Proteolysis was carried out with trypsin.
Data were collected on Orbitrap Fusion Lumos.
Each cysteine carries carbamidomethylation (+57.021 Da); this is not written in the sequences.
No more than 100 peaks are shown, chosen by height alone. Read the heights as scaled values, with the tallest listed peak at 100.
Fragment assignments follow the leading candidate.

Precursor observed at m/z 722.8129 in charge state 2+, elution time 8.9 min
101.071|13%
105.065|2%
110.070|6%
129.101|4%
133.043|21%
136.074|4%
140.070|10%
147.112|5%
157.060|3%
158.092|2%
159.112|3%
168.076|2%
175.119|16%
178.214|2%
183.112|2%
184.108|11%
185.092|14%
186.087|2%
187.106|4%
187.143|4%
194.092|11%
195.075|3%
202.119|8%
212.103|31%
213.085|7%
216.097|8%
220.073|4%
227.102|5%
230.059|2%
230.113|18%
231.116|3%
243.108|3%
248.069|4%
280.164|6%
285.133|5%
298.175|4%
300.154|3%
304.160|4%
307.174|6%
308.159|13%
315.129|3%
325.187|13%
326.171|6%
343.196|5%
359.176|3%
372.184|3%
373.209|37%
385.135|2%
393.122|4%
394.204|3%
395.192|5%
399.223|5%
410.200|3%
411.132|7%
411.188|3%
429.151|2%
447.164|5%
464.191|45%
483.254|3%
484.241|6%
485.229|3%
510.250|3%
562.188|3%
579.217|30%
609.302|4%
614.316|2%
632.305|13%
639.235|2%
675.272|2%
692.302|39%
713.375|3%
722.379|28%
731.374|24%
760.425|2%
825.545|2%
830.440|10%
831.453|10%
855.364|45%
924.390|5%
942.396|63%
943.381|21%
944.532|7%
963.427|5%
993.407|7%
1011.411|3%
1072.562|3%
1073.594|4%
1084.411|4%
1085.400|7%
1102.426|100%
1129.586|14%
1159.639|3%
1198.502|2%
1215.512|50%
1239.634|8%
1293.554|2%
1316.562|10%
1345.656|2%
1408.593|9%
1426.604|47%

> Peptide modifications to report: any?
The answer is no.

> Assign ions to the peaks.
175.119 (y1 +R) | 304.160 (y2 +E) | 464.191 (y3 +C) | 579.217 (y4 +D) | 692.302 (y5 +L) | 855.364 (y6 +Y) | 942.396 (y7 +S) | 1102.426 (y8 +C) | 1215.512 (y9 +I) | 1316.562 (y10 +T) | 230.113 (b2 +QT) | 343.196 (b3 +I) | 158.092 (y1-17) | 447.164 (y3-17) | 562.188 (y4-17) | 675.272 (y5-17) | 924.390 (y7-18) | 1084.411 (y8-18) | 1085.400 (y8-17) | 212.103 (b2-18) | 213.085 (b2-17) | 325.187 (b3-18) | 326.171 (b3-17) | 963.427 (b8-18) | 101.071 (a1) | 202.119 (a2) | 220.073 (internal CS-28) | 230.059 (internal CS-18) | 248.069 (internal CS) | 393.122 (internal CSY-18) | 411.132 (internal CSY) | 133.043 (imm. C(cam)) | 136.074 (imm. Y) | 231.116 (b2 isotope)

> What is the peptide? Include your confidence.
QTICSYLDCER [secure, 99%]

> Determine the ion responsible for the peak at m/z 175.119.
The identity of the m/z 175.119 peak is y1: the last residue (R), charge 1+.

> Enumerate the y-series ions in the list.
y1, y2, y3, y4, y5, y6, y7, y8, y9 and y10.

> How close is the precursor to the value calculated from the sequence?
With a calculated m/z of 722.8134, the error comes to -0.7 ppm.

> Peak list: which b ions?
b2 and b3.